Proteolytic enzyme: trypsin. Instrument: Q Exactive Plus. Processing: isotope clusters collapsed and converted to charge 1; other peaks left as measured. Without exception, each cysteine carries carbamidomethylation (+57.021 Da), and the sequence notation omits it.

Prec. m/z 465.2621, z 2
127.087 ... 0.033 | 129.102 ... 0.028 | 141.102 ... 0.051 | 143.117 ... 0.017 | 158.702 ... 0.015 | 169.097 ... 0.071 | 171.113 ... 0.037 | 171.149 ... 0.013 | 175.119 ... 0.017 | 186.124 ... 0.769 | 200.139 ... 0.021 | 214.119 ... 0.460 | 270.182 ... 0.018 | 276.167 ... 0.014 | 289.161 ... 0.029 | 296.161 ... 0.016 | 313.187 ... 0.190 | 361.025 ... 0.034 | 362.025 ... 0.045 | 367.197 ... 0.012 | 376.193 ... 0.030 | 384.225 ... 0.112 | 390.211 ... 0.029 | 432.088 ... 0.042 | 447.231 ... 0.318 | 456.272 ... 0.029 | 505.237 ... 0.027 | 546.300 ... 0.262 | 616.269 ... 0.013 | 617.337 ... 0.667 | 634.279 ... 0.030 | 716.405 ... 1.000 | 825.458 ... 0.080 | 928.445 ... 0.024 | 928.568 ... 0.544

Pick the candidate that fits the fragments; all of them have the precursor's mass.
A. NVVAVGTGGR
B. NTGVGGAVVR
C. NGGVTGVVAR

Answer: A
Count the b and y ions that match: 10 for A, 1 for B and 1 for C.

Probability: 99%
Explained peaks:
mz,ion
143.117,internal VA-CO
171.113,internal VA
175.119,y1
186.124,a2
214.119,b2
270.182,internal VVA
289.161,y3
296.161,b3-NH3
313.187,b3
367.197,b4-NH3
384.225,b4
390.211,y4
447.231,y5
546.300,y6
617.337,y7
716.405,y8